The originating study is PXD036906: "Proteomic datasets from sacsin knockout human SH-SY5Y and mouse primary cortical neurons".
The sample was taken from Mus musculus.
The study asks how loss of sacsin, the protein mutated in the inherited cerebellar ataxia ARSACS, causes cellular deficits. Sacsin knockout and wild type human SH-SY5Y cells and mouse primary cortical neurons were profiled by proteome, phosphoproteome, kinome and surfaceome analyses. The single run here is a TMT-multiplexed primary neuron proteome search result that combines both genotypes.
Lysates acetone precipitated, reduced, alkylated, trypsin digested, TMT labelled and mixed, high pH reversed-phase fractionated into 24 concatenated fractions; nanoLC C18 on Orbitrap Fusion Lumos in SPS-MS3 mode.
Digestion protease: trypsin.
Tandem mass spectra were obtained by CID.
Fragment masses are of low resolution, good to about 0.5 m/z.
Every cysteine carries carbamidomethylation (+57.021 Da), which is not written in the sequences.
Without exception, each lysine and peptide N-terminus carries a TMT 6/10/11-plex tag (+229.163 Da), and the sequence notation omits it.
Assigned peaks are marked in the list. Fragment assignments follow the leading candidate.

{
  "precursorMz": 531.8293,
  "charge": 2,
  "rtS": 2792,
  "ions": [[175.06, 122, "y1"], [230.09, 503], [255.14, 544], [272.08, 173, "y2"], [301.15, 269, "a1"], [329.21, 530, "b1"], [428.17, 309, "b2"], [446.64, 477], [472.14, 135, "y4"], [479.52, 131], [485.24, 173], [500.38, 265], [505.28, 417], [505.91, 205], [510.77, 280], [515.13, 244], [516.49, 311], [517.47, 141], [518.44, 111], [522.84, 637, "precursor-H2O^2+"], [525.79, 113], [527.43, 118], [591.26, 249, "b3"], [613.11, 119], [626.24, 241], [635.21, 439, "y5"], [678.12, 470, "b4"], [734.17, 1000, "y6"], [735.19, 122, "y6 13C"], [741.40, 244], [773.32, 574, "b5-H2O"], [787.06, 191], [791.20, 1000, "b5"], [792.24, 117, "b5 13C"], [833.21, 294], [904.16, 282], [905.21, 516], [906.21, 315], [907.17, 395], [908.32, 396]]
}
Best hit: VVYSLPR (secure)
Precursor error: +0.4 ppm
Intensity explained: 47%
Bond coverage: 6 of 6
Protein match: Neurobeachin (Nbea, Q9EPN1)
Measured neutral mass: 1061.644 Da
Order not fixed by the main ion series: none